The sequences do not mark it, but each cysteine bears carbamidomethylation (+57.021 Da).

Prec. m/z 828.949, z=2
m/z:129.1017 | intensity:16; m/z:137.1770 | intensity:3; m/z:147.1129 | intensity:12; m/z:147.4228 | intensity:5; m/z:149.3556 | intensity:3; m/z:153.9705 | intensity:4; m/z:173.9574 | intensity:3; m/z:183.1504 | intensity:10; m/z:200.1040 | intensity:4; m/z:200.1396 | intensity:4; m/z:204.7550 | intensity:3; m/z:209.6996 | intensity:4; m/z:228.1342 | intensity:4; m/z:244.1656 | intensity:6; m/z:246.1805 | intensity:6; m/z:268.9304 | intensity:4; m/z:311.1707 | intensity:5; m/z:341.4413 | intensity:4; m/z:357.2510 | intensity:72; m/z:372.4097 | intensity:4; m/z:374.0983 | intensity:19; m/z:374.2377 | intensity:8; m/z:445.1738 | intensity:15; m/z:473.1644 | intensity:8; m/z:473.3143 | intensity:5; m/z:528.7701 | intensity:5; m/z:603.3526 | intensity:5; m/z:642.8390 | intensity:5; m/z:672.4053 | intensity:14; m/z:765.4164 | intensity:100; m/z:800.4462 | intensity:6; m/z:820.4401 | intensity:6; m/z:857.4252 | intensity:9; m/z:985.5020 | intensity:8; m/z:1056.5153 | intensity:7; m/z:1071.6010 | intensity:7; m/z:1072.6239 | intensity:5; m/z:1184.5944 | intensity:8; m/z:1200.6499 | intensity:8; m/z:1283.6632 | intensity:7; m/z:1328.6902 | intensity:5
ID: KAEQESALQAQVQVK - confident, 99%
PTMs: none | Elemental formula: C70H121N21O25 | Explained intensity: 31% | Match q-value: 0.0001 | Measured neutral mass: 1655.883 Da
Matched peaks:
m/z:129.1017 | intensity:16 | annotation:y1-H2O; m/z:137.1770 | intensity:3 | annotation:none; m/z:147.1129 | intensity:12 | annotation:y1; m/z:147.4228 | intensity:5 | annotation:none; m/z:149.3556 | intensity:3 | annotation:none; m/z:153.9705 | intensity:4 | annotation:none; m/z:173.9574 | intensity:3 | annotation:none; m/z:183.1504 | intensity:10 | annotation:none; m/z:200.1040 | intensity:4 | annotation:none; m/z:200.1396 | intensity:4 | annotation:b2; m/z:204.7550 | intensity:3 | annotation:none; m/z:209.6996 | intensity:4 | annotation:none; m/z:228.1342 | intensity:4 | annotation:none; m/z:244.1656 | intensity:6 | annotation:none; m/z:246.1805 | intensity:6 | annotation:y2; m/z:268.9304 | intensity:4 | annotation:none; m/z:311.1707 | intensity:5 | annotation:b3-H2O; m/z:341.4413 | intensity:4 | annotation:none; m/z:357.2510 | intensity:72 | annotation:none; m/z:372.4097 | intensity:4 | annotation:none; m/z:374.0983 | intensity:19 | annotation:none; m/z:374.2377 | intensity:8 | annotation:y3; m/z:445.1738 | intensity:15 | annotation:none; m/z:473.1644 | intensity:8 | annotation:none; m/z:473.3143 | intensity:5 | annotation:y4; m/z:528.7701 | intensity:5 | annotation:b10^2; m/z:603.3526 | intensity:5 | annotation:none; m/z:642.8390 | intensity:5 | annotation:none; m/z:672.4053 | intensity:14 | annotation:y6; m/z:765.4164 | intensity:100 | annotation:none; m/z:800.4462 | intensity:6 | annotation:none; m/z:820.4401 | intensity:6 | annotation:prec-NH3^2; m/z:857.4252 | intensity:9 | annotation:b8; m/z:985.5020 | intensity:8 | annotation:b9; m/z:1056.5153 | intensity:7 | annotation:b10; m/z:1071.6010 | intensity:7 | annotation:y10; m/z:1072.6239 | intensity:5 | annotation:none; m/z:1184.5944 | intensity:8 | annotation:b11; m/z:1200.6499 | intensity:8 | annotation:y11; m/z:1283.6632 | intensity:7 | annotation:b12; m/z:1328.6902 | intensity:5 | annotation:none

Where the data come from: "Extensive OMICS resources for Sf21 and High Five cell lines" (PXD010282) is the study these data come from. Species listed for the study: Spodoptera frugiperda and Trichoplusia ni. Cleavage enzyme: trypsin. Where isotope peaks gave a fragment's charge, it was converted to its singly charged m/z.